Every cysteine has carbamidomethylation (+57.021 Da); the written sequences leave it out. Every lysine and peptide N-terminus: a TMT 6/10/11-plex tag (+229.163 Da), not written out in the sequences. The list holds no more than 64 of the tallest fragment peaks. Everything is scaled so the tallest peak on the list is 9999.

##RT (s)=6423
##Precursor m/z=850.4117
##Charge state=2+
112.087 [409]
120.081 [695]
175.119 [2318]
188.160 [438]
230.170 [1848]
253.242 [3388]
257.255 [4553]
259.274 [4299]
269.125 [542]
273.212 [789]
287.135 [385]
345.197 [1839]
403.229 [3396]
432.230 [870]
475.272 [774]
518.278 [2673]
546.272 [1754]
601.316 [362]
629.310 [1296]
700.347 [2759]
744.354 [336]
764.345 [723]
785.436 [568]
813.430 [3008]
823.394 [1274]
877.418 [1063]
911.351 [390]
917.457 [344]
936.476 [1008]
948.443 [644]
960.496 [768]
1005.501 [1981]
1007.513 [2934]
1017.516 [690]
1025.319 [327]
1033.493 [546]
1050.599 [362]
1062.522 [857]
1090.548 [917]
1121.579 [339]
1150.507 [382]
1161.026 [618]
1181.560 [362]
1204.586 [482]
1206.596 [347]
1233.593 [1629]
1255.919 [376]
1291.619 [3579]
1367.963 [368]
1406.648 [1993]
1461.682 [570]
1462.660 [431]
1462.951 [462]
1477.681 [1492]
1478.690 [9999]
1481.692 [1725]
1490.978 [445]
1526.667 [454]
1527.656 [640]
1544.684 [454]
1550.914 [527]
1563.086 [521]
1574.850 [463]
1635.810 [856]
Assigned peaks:
Imm-R-NH3 112.087
Imm-F 120.081
y1 175.119
intact tag 230.170
y2-NH3 287.135
b1 345.197
y3 403.229
b2 432.230
a3 518.278
b3 546.272
b4-CH4SO 629.310
b5-CH4SO 700.347
b5 764.345
b6-CH4SO 813.430
y7 823.394
y8 936.476
b7-CH4SO 960.496
y9 1007.513
b8-CH4SO 1017.516
y10-CH4SO 1090.548
y11-CH4SO 1204.586
b10-CH4SO 1233.593
y12-CH4SO 1291.619
Proposed peptides: {"DSNM[Oxidation]ALFGTDVER": "99%"}
PTMs: oxidation on M4
Molecular formula: C68[13C]4H115N18[15N]O26S
Precursor mass error: +0.2 ppm
Explained intensity: 45%
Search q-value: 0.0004
Source protein: Actin-modulator (MGAL_10B082711, A0A8B6HGI4)
Location: 14-26
Organism: Mytilus galloprovincialis
Precursor neutral mass: 1698.809 Da

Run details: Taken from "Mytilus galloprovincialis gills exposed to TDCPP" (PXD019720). Sample from Mytilus galloprovincialis. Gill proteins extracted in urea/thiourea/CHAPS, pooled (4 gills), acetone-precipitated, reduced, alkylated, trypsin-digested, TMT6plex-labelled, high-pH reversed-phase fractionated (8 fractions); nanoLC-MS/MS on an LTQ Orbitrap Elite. Sample details: run type: fraction series; material: gills; mixed conditions: control, solvent control (acetone) and TDCPP 10 µg/L at 7 and 28 days; extract: high pH reversed-phase peptide fraction; fraction: fraction 3. The protein sample was treated with trypsin for digestion. The instrument in this experiment was LTQ Orbitrap Elite.